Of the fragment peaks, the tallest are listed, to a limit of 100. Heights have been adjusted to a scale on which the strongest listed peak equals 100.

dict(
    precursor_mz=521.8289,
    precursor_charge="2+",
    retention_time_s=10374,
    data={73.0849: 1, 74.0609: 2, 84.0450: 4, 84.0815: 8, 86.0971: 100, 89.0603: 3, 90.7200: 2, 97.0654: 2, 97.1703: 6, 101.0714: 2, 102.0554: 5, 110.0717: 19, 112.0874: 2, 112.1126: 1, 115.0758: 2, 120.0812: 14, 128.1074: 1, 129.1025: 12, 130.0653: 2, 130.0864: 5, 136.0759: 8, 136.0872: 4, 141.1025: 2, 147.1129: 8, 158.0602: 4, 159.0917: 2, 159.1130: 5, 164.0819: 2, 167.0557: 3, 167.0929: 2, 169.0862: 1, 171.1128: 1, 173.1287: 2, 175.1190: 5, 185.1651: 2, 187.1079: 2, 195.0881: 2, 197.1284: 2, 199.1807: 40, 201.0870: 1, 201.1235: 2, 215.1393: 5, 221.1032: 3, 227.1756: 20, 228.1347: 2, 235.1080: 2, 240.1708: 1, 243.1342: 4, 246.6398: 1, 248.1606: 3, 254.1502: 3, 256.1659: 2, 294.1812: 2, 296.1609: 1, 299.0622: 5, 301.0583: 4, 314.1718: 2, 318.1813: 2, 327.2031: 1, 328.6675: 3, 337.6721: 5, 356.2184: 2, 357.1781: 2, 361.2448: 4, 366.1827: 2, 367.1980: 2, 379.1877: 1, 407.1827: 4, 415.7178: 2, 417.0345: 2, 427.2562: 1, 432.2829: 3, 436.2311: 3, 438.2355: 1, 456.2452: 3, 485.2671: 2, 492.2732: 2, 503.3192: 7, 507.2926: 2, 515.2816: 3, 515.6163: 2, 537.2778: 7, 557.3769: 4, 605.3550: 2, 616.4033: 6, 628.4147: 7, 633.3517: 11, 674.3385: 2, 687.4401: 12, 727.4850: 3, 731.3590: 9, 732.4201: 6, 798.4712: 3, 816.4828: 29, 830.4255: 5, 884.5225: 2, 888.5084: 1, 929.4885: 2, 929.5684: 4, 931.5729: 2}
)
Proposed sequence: LLQ[Deamidated]ALAALTK, 99%
Mods: deamidation on Q3
Molecular formula: C48H87N11O14
Theoretical neutral mass: 1041.6434 Da
Error: -0.1 ppm
Source protein: Proteasome-associated protein ECM29 homolog (CG8858, Q9V677)
Residues: 1607-1616
Taxon: Drosophila melanogaster
Precursor neutral mass: 1041.643 Da
Order not fixed by the main ion series: none
Fragment matches:
- immonium L/I, 86.0971
- a(2), 199.1807
- y(8), 816.4828
- b(2), 227.1756
- y(7), 687.4401
- y(1)-H2O, 129.1025
- y(1), 147.1129
- immonium K-NH3, 84.0815
- y(5), 503.3192
- y(6), 616.4033
- internal LT, 215.1393
- y(1)-NH3, 130.0864
- y(3), 361.2448
- internal LQ[Deamidated], 243.1342
- y(9), 929.5684
- y(4), 432.2829
- y(2), 248.1606
- y(8)-H2O, 798.4712
- internal LQ[Deamidated]A, 314.1718
- internal LT-H2O, 197.1284
- immonium T, 74.0609
- b(3), 356.2184
- internal ALA, 256.1659
- internal ALAA, 327.2031
- b(4), 427.2562
- internal Q[Deamidated]A, 201.0870

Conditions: Source organism: Drosophila melanogaster. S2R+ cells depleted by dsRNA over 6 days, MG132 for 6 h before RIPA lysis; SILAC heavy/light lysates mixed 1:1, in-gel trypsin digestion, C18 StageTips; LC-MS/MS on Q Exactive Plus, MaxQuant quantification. Experimental condition: strain: S2R+; material: cells; genotype: control knockdown (lacZ dsRNA). Peptides were generated by digestion with trypsin. Recorded with HCD fragmentation (instrument: Q Exactive Plus).